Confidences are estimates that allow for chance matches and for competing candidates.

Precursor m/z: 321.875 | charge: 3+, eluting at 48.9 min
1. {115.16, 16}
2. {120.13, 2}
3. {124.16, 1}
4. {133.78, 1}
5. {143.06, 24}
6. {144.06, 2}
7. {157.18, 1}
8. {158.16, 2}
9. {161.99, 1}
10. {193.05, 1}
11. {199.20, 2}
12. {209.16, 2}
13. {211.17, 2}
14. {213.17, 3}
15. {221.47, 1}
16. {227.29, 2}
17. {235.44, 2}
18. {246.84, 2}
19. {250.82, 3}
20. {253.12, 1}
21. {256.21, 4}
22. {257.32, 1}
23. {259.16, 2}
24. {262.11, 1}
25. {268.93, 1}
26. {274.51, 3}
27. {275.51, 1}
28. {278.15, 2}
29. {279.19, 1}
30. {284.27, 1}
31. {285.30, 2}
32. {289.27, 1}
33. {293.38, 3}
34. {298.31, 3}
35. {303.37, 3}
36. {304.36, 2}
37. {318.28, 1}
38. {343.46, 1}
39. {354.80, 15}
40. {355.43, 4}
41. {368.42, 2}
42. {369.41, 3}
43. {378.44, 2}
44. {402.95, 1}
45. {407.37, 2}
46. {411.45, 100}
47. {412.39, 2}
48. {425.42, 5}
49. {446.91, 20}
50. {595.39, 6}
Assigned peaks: y3+ 425.42 | y5+ 595.39 | y6++ 354.80 | y7++ 411.45 | y8++ 446.91 | b2+ 143.06 | b3+ 256.21 | b4+ 369.41 | y1-NH3+ 158.16 | a2+ 115.16
Assignment: AALLGLLHR (confidence 0.99)
Intensity explained: 73%; Cleavages seen: 5 of 8; Measured neutral mass: 962.603 Da

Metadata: Sample species: Sus scrofa domesticus. Sample details: strain: Pietrain; material: epididymal spermatozoa; health: mature fertile; fraction: gel band 19; extract: SDS extraction, SDS-PAGE in-gel tryptic digest. The proteins were cleaved with trypsin. Measured on LTQ Orbitrap Velos (CID). Fragment m/z values are accurate only to about 0.5.